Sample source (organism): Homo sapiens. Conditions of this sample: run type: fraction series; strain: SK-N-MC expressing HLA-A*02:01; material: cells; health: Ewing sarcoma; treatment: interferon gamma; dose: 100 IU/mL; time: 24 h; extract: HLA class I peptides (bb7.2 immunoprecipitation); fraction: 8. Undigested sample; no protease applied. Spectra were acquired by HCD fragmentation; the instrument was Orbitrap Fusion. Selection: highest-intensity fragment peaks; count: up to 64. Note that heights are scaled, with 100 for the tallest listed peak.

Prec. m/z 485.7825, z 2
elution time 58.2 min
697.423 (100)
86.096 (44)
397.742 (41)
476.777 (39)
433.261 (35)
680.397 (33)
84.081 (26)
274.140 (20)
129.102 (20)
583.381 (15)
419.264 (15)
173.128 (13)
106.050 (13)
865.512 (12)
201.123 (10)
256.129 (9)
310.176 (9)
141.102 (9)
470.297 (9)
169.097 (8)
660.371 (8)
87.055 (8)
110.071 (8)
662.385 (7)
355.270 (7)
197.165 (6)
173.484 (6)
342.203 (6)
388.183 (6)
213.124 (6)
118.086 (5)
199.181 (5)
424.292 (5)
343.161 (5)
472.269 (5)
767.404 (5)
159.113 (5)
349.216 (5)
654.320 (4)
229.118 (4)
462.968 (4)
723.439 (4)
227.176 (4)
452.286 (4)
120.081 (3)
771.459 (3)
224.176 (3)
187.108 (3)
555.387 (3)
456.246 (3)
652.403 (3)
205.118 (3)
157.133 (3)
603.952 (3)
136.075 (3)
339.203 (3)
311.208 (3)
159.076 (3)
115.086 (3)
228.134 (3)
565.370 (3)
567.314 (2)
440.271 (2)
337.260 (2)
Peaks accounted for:
* 106.050 = y1
* 274.140 = y3
* 388.183 = y4
* 355.270 = b3
* 470.297 = b4
* 583.381 = b5
* 697.423 = b6
* 349.216 = b6(2+)
* 397.742 = b7(2+)
* 865.512 = b8
* 433.261 = b8(2+)
* 159.076 = y2-18
* 256.129 = y3-18
* 224.176 = b2-18
* 337.260 = b3-18
* 452.286 = b4-18
* 565.370 = b5-18
* 680.397 = b6-17
* 555.387 = a5
* 476.777 = p-18(2+)
* 141.102 = int PA-28
* 169.097 = int PA
* 199.181 = int LL-28
* 201.123 = int LD-28
* 227.176 = int LL
* 228.134 = int LN
* 229.118 = int LD
* 342.203 = int LLD
* 343.161 = int DLN
* 456.246 = int LDLN
* 84.081 = Imm-K-17
* 86.096 = Imm-L/I
* 87.055 = Imm-N
Ranked matches: {"KLLDLNPAS": "firm, 99%"}
Chemical formula: C43H75N11O14
Monoisotopic mass: 969.5495 Da
Cleavages seen: 6 of 8
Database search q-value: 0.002